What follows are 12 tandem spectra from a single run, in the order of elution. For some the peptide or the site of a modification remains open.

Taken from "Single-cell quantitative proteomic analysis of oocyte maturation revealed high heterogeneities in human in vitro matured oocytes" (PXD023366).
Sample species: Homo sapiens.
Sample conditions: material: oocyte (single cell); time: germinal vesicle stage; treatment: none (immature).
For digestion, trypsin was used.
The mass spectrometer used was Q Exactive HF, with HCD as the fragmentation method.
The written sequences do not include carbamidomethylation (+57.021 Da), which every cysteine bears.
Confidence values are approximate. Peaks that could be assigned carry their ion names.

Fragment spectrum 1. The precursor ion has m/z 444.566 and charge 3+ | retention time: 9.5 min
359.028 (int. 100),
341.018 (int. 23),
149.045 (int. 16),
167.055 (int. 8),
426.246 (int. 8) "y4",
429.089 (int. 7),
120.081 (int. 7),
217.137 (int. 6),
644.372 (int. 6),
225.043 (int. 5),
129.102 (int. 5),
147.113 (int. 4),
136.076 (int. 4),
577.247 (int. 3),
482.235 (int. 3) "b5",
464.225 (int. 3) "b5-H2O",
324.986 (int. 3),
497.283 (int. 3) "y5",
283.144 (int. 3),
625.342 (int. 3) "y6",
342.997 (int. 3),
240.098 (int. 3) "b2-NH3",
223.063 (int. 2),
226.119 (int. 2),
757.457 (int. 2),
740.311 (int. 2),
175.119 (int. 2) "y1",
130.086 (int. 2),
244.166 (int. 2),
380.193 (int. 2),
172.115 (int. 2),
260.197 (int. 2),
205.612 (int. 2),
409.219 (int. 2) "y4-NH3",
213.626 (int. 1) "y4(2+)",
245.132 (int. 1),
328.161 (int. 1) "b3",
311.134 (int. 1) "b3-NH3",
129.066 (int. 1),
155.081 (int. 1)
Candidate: QQAPGPQQAPGPR
Probability correct: 90%
Modifications: none
Molecular formula: C56H90N20O18
Residues the ladder does not order: Q1-A3, P4-G5, P6-Q7, P10-P12

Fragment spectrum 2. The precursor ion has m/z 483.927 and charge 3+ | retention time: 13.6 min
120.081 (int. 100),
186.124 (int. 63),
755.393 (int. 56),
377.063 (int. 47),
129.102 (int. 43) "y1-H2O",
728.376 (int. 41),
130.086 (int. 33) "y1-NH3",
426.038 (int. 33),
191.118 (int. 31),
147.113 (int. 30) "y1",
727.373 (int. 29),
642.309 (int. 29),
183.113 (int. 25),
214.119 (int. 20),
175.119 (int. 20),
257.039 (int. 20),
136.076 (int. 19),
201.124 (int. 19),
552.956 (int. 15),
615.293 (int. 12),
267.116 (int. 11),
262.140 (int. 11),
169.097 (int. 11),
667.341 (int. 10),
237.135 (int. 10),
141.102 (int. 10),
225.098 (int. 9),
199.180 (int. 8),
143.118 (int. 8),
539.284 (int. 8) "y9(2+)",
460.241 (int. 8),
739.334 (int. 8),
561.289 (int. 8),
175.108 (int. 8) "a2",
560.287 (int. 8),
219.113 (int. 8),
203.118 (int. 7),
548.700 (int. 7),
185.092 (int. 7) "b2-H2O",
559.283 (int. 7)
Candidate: TTAVCKDDLVTVK
Probability correct: 60%
Alternative assignments: something else - 40%

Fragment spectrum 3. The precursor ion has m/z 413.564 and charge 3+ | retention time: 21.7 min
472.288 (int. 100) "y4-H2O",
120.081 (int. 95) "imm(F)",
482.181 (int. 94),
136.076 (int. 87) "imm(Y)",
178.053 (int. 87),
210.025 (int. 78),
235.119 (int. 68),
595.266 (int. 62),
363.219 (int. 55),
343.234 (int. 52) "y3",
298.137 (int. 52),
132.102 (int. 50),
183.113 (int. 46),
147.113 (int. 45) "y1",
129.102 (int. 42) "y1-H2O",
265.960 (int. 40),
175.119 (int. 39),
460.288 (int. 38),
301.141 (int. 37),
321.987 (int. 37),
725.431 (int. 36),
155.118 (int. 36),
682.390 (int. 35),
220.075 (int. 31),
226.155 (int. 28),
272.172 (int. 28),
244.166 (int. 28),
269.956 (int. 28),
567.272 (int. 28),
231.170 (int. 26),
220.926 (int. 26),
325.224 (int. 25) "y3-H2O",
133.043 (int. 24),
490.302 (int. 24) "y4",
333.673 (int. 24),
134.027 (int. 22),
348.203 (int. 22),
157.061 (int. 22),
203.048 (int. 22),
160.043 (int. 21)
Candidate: NKTELYFPVK
Probability correct: 90%
Modifications: none
Molecular formula: C59H91N13O16
Residues the ladder does not order: N1-Y6, P8-V9

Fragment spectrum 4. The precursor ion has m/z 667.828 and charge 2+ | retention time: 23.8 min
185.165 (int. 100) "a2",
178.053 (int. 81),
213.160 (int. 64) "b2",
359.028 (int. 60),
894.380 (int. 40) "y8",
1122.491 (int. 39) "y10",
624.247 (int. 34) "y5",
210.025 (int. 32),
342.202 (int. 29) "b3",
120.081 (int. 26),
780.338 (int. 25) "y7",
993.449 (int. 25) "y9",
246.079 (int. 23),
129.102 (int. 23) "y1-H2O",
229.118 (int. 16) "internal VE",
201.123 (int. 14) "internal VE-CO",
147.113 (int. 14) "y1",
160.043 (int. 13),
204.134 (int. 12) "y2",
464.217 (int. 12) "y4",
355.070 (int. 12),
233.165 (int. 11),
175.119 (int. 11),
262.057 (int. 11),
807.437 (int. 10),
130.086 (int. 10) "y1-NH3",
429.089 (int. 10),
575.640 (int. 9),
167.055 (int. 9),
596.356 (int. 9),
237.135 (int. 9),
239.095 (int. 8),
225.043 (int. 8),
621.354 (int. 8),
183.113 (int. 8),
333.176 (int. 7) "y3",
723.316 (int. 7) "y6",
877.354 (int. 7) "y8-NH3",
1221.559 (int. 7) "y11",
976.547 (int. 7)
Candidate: IVEVNGVCMEGK
Probability correct: 99%
Modifications: only the fixed ones
Molecular formula: C55H95N15O19S2
Residues the ladder does not order: none

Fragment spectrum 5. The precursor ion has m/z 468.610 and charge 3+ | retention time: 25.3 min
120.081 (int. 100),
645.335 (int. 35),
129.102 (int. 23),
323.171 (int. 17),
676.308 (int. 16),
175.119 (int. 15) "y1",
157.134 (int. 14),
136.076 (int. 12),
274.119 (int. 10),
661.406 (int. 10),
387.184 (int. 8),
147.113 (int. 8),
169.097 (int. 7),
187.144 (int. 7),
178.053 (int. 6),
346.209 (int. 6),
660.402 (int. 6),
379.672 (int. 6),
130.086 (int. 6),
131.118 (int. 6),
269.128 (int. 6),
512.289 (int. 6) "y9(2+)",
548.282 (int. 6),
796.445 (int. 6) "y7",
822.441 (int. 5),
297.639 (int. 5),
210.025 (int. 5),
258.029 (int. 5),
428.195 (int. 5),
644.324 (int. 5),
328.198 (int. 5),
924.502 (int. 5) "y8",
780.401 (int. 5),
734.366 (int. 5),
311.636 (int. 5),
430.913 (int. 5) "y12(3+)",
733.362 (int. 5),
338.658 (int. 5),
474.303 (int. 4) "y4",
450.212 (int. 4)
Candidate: LPAVVQNAHSLVR
Probability correct: 90%
Modifications: none
Molecular formula: C62H106N20O17
Residues the ladder does not order: P2-V4, N7-H9, S10-V12

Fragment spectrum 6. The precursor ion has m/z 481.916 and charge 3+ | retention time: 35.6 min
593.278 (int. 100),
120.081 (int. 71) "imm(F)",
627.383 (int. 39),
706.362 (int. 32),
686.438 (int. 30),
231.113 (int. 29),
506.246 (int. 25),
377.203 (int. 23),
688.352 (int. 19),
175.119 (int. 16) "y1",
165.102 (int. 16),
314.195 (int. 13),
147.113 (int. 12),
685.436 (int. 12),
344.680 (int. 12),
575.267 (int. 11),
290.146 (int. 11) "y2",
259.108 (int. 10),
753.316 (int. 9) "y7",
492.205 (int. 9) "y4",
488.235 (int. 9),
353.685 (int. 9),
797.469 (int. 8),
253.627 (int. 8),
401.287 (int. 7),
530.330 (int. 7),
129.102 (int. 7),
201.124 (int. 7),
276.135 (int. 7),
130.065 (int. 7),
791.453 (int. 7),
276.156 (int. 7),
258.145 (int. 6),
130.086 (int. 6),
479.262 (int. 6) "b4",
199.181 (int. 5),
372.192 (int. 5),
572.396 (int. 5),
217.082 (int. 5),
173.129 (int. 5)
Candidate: LEVHLVGGFSDDR
Probability correct: 90%
Modifications: none
Molecular formula: C63H98N18O21
Residues the ladder does not order: L1-H4, L5-V6, G7-F9, S10-D11
Probable co-eluting peptide: RHPDLSIPELLR [z=3] - 401.287: y3 | 506.246: b4 | 530.330: y4 | 627.383: y5 | 706.362: b6

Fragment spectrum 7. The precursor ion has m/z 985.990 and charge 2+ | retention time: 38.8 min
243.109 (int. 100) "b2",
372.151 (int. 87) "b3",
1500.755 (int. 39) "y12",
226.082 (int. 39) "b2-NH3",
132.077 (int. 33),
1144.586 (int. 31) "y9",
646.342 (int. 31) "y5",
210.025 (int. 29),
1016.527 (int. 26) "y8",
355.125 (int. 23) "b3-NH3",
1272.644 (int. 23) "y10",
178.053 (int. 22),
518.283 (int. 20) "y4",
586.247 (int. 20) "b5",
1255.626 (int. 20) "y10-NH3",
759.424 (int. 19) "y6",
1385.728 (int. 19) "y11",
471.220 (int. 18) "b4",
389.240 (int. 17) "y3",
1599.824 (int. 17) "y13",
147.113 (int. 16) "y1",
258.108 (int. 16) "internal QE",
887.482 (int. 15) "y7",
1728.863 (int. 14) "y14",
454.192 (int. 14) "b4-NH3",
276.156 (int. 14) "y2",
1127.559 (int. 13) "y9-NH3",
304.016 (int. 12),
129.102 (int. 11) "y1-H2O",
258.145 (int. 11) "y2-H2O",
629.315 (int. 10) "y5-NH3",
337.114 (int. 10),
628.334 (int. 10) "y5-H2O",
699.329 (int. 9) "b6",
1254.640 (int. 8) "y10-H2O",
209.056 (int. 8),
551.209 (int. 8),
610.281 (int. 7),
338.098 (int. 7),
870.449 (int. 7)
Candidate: NQEVDLQQEQIQELEK
Probability correct: 99%
Modifications: none
Molecular formula: C82H135N23O33
Residues the ladder does not order: N1-Q2

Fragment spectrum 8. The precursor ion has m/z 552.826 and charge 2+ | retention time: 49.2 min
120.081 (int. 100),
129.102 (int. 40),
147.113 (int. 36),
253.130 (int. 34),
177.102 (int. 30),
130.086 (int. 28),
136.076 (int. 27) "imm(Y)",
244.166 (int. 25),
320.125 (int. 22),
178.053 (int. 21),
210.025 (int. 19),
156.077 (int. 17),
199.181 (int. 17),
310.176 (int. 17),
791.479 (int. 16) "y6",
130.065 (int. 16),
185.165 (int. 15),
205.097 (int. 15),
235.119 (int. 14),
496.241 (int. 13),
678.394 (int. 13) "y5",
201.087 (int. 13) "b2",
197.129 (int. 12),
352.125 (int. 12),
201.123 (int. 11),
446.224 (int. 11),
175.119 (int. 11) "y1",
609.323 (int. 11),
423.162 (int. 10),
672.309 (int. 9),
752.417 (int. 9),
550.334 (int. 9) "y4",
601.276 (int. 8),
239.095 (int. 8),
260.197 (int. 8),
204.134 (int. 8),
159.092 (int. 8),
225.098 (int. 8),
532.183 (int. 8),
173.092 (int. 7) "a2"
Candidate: EAILQVLYR
Probability correct: 90%
Modifications: none
Molecular formula: C51H85N13O14
Residues the ladder does not order: E1-A2, V6-Y8

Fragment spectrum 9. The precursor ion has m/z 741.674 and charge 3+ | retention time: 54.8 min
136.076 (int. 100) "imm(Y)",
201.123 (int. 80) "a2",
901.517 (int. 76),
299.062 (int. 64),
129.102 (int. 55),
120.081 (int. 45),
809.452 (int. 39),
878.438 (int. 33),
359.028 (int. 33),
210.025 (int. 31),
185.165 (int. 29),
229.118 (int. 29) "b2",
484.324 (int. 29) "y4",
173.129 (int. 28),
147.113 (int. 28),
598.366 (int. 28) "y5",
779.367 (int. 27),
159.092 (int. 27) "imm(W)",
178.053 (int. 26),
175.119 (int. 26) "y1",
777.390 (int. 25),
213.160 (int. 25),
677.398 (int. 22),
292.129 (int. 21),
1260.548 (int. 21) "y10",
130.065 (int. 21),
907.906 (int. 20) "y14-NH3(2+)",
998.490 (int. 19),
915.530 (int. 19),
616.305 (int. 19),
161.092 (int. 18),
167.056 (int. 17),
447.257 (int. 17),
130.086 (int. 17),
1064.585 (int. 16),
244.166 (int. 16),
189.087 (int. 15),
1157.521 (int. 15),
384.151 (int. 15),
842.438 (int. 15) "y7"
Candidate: DLYQEWKECEEDNPVIR
Probability correct: 90%
Modifications: only the fixed ones
Molecular formula: C96H143N25O34S
Residues the ladder does not order: D1-L2, Y3-K7, E8-E10, E11-D12, P14-I16

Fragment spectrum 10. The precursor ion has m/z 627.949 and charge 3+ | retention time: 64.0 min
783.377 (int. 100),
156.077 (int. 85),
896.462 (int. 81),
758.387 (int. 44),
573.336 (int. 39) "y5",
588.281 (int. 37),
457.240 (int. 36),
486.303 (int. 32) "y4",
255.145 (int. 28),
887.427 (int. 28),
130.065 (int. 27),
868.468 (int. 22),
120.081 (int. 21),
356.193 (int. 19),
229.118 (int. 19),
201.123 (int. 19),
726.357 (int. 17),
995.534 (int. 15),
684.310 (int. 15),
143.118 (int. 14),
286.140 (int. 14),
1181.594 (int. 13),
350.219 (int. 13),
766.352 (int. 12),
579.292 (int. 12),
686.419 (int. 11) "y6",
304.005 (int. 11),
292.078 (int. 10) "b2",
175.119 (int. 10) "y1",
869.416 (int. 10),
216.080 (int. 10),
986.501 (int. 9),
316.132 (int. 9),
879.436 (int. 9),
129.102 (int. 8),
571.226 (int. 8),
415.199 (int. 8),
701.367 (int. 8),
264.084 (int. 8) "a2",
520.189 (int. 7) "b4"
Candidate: CMLDWTDCNLSPTLR
Probability correct: 90%
Modifications: only the fixed ones
Molecular formula: C78H124N22O26S3
Residues the ladder does not order: C1-M2, L3-D4, W5-N9, P12-L14

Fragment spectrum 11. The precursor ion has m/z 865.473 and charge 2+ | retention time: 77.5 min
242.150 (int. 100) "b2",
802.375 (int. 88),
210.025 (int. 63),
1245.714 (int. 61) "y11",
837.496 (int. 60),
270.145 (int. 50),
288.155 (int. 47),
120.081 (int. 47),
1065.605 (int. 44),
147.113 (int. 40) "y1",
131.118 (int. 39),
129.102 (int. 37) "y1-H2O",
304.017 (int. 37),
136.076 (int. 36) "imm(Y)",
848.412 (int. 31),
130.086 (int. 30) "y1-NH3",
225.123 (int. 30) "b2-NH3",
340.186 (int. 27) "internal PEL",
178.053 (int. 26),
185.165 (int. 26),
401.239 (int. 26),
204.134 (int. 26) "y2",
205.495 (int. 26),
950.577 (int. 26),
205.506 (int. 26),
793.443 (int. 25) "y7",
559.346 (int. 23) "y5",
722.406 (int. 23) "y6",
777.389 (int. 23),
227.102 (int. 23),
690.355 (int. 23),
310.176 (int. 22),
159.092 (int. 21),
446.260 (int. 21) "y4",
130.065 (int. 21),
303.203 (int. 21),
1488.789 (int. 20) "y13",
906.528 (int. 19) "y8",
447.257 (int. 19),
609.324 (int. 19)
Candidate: IQQDPELLAYILEGK
Probability correct: 99%
Modifications: none
Molecular formula: C79H128N18O25
Residues the ladder does not order: I1-Q2, Q3-D4, P5-L7, L12-E13

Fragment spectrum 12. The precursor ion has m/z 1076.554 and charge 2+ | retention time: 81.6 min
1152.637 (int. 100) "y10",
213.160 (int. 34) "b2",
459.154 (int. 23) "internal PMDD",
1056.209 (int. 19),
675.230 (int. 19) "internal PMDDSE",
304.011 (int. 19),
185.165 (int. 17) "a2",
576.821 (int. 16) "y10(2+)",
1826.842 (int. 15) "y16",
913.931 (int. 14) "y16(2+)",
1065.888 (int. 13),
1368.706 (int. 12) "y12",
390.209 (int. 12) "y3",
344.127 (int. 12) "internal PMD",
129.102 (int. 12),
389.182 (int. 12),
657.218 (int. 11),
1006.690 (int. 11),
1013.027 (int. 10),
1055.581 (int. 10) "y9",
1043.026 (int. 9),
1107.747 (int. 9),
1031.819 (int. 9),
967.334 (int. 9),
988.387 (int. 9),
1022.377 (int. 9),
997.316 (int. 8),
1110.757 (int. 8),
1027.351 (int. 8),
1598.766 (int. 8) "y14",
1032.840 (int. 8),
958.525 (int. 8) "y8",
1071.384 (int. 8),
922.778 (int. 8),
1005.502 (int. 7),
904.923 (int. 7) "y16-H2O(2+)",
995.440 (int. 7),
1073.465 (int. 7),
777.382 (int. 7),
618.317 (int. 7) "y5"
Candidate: LVLPMDDSEPPLNLLDNTR
Probability correct: 99%
Modifications: none
Molecular formula: C93H154N24O32S
Residues the ladder does not order: L1-V2, P4-M5, S8-E9, L12-L14, L15-D16, N17-R19